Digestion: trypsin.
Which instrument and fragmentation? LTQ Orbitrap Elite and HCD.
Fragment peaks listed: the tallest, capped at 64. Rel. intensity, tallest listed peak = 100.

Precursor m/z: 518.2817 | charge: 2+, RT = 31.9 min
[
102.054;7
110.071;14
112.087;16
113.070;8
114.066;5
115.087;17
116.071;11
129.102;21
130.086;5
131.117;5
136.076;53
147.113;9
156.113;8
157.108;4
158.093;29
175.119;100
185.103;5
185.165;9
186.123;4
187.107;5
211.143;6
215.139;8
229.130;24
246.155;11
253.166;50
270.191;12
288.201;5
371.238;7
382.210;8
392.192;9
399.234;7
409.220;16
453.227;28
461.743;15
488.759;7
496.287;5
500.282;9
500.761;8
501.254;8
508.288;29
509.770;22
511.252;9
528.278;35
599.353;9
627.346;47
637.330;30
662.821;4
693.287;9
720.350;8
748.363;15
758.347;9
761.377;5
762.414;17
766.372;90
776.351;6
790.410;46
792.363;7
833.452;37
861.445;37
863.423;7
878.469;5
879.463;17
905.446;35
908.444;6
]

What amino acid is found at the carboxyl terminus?
Arginine (R).

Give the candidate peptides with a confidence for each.
LREEVYAR
P(correct): 0.99

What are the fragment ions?
102.054 imm E | 112.087 imm R-NH3 | 136.076 imm Y | 157.108 y1-H2O | 158.093 y1-NH3 | 175.119 y1 | 229.130 y2-NH3 | 246.155 y2 | 253.166 b2-NH3 | 270.191 b2 | 371.238 a3 | 382.210 b3-NH3 | 392.192 y3-NH3 | 399.234 b3 | 409.220 y3 | 453.227 y7-NH3++ | 461.743 y7++ | 500.282 a4 | 508.288 y4 | 509.770 parent-NH3++ | 511.252 b4-NH3 | 528.278 b4 | 599.353 a5 | 627.346 b5 | 637.330 y5 | 748.363 y6-H2O | 762.414 a6 | 766.372 y6 | 790.410 b6 | 833.452 a7 | 861.445 b7 | 905.446 y7-NH3

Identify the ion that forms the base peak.
The signal at m/z 175.119 corresponds to y1, namely the last residue (R), charge 1+.